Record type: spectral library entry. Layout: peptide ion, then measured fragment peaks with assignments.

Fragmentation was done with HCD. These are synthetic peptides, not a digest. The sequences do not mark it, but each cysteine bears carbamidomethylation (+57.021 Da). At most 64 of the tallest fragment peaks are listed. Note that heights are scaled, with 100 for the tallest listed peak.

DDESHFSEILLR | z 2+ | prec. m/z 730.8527
102.055,7 imm E;110.071,60 imm H;115.086,5;120.080,8 imm F;129.102,9;130.086,6;136.075,8;141.101,6;147.113,11;158.093,7 y1-NH3;
169.097,5;175.119,36 y1;183.148,6;185.056,9;186.124,5;197.103,5 int SH-CO;199.180,6;203.066,7 a2;211.143,7;225.097,19 int SH;
226.118,4;231.062,25 b2;245.077,5 int DE;252.134,5;257.139,8 int HF-CO;271.176,6 y2-NH3;285.134,9 int HF;288.204,8 y2;310.174,7;330.166,7 int SEI;
336.131,6;341.220,6;342.090,5 b3-H2O;354.151,5;360.102,6 b3;360.656,4;369.215,5;384.259,6 y3-NH3;401.288,12 y3;452.139,5;
480.286,4;486.917,4;498.784,6 y8-H2O++;507.787,29 y8++;514.370,18 y4;538.193,7;551.306,5 y9++;556.203,17 a5;566.181,7 b5-H2O;584.193,16 b5;
606.822,6 y10-H2O++;613.459,5;628.400,16;643.413,10 y5;721.847,7 parent-H2O++;727.361,5;877.512,100 y7;888.488,5;947.342,9 b8;955.568,5;
1006.537,5;1014.576,28 y8;1101.605,13 y9;1238.282,5
Match probability: 99%

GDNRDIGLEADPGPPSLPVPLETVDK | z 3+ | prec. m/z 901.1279
127.086,8 int PG-CO;129.102,9 y1-H2O;130.086,6 y1-NH3;147.113,10 y1;155.081,26 int PG;167.082,6 int PS-H2O;169.133,13 int PV-CO;171.113,6 int IG;183.149,10 int LP-CO;185.092,8 int PS;
197.128,9 int PV;211.144,14 int LP;252.134,9 int PGP;262.139,22 y2;264.134,17 int PPS-H2O;280.165,10 int PSL-H2O;282.145,13 int PPS;298.176,7 int PSL;321.156,6;340.187,29 int PLE;
361.210,8 y3;367.235,9;377.219,10;395.229,18 int PPSL;418.210,8;423.224,14;434.241,7;441.235,17 int PLET;462.256,22 y4;494.294,5 int PSLPV;
521.312,6;522.294,13;531.293,11;540.305,9 int PLETV;549.306,7 int PGPPSL;558.224,16 b5;591.299,8 y5;591.350,10 int PPSLPV;615.420,7;637.355,6 int PVPLET;
646.797,15 b13-H2O++;655.330,14 int PLETVD;671.310,7 b6;696.393,40 y13++;718.420,5;728.331,12 b7;783.424,9 y7-H2O;801.435,93 y7;813.419,11 a8;841.418,17 b8;
942.460,7 b19-NH3++;970.458,22 b9;984.475,33;997.557,66 y9;1013.508,6 a10;1041.499,10 b10;1084.539,11;1138.528,13;1139.506,8 b11-NH3;1156.524,100 b11;
1197.696,6;1282.600,7 a13;1294.729,20 y12;1310.597,29 b13
Match probability: 99%